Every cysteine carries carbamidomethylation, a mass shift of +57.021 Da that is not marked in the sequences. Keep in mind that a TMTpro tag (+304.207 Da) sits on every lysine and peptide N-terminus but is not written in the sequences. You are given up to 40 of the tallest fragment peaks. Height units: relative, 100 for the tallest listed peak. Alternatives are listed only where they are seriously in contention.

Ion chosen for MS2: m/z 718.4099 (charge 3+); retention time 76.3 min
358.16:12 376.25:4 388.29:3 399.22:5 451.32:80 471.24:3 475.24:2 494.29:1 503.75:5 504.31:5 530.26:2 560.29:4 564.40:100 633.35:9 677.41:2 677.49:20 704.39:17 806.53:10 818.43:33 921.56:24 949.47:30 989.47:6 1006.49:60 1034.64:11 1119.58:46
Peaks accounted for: 451.32: y1 +K, 564.40: y2 +L, 677.49: y3 +I, 806.53: y4 +E, 921.56: y5 +D, 1034.64: y6 +L, 376.25: b1 +A, 504.31: b2 +Q, 633.35: b3 +E, 704.39: b4 +A, 818.43: b5 +N, 949.47: b6 +M, 1006.49: b7 +G, 1119.58: b8 +L, 989.47: b7-NH3, 358.16: internal LDE, 399.22: internal GLLD, 471.24: internal LLDE
Shortlist:
1) AQEANMGLLDEILK 0.99
Modified residues: only the fixed ones | Chemical formula: C82[13C]14H163N19[15N]4O29S | Share of listed intensity explained: 96% | Protein: Alpha-aminoadipic semialdehyde synthase, mitochondrial (AASS, Q9UDR5) | Protein's organism: Homo sapiens | Stretches of unproven order: none

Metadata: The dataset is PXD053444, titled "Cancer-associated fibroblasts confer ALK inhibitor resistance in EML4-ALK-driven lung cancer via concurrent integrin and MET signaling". The sample was sourced from Homo sapiens. The study asks how cancer-associated fibroblasts make EML4-ALK-driven non-small cell lung cancer cells resistant to ALK kinase inhibitors. Cell-type-specific labelling with amino acid precursors (CTAP) was combined with TMTpro 16-plex expression proteomics to compare cancer cells in monoculture and in coculture with fibroblasts, treated with vehicle (DMSO) or an ALK inhibitor, with 4 replicates each. All runs here are high-pH fractions of one multiplexed pool. The sample: run type: fraction series; extract: whole proteome (no phospho-enrichment); tmt channels: vehicle (DMSO) or ALK inhibitor (AL1), monoculture or coculture with fibroblasts, 4 replicates each; fraction: 14. Protease for the digest: trypsin. Spectra were acquired on Q Exactive.